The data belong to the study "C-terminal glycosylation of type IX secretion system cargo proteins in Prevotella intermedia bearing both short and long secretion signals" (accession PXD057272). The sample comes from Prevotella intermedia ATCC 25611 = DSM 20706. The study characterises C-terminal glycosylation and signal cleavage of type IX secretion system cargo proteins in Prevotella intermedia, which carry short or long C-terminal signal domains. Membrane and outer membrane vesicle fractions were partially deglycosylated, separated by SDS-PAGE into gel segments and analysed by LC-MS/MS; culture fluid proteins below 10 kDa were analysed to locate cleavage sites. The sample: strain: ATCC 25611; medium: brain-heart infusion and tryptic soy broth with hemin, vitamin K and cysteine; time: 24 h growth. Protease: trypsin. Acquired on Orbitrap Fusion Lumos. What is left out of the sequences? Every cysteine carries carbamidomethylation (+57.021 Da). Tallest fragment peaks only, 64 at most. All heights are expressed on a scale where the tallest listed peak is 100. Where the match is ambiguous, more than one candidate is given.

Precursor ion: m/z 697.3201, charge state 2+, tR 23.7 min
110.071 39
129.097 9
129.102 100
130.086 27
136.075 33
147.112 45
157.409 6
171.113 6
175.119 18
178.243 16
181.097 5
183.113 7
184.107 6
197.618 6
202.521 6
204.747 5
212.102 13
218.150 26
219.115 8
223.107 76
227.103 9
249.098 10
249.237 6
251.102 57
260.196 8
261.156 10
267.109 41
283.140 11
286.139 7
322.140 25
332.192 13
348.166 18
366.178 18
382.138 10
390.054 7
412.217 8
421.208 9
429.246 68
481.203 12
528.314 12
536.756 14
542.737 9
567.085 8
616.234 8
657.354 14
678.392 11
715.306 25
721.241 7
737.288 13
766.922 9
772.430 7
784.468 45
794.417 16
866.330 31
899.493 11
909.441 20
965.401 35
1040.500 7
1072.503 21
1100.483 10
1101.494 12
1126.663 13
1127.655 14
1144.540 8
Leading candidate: SYAYDHEVPNAK 99%
Modified residues: none
Elemental formula: C62H88N16O21
Backbone bonds with an ion: 10 of 11
Measured neutral mass: 1392.626 Da
Peaks accounted for:
- y1, 147.11
- y2, 218.15
- y3, 332.19
- y4, 429.25
- y5, 528.31
- y6, 657.35
- y7, 794.42
- y8, 909.44
- y9, 1072.50
- y9^2+, 536.76
- b2, 251.10
- b3, 322.14
- b6, 737.29
- b7, 866.33
- b8, 965.40
- y1-H2O, 129.10
- y1-NH3, 130.09
- y4-NH3, 412.22
- a2, 223.11
- int PN-CO, 184.11
- int PN, 212.10
- int PNA, 283.14
- int DHE, 382.14
- int DHEV, 481.20
- imm H, 110.07
- imm Y, 136.08
Likely co-fragmented peptide: HEVKDPTLLANR (2+, m/z 696.88): y1 175.12, b2 267.11, b3 366.18, y7 784.47, y8 899.49, y10 1126.66